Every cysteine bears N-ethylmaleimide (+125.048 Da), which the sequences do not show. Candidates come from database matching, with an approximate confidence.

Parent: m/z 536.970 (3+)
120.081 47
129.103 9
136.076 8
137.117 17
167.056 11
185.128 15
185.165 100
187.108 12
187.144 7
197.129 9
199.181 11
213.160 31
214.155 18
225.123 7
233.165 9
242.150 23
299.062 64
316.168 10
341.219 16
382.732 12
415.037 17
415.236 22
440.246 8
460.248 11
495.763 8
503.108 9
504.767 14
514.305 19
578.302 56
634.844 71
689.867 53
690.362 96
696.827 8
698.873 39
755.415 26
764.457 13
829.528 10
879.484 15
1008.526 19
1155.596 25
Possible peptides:
1. VLQLFEDNK[+8.0142]VVMR[+10.0083] [high, 99%]
Theoretical neutral mass: 1607.8824 Da
Share of listed intensity explained: 78%
Bond coverage: 11 of 12
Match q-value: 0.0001
Annotated peaks:
  120.081 Imm-F
  185.128 y1
  185.165 a2
  213.160 b2
  214.155 int(LQ-CO)
  242.150 int(LQ)
  316.168 y2
  341.219 b3
  382.732 y6^2
  415.236 y3
  440.246 y7^2
  495.763 y8-H2O^2
  504.767 y8^2
  514.305 y4
  578.302 y9^2
  634.844 y10^2
  689.867 y11-H2O^2
  690.362 y11-NH3^2
  698.873 y11^2
  755.415 y12^2
  764.457 y6
  879.484 y7
  1008.526 y8
  1155.596 y9

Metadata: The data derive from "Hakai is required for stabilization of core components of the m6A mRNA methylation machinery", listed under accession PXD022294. The sample comes from Drosophila melanogaster. Conditions of this sample: strain: S2R+; material: cells; silac mix: Hakai knockdown (heavy) vs lacZ control knockdown (light), forward. Digestion of the proteins employed trypsin. Peptides were fragmented with HCD and the spectra were recorded on Q Exactive Plus.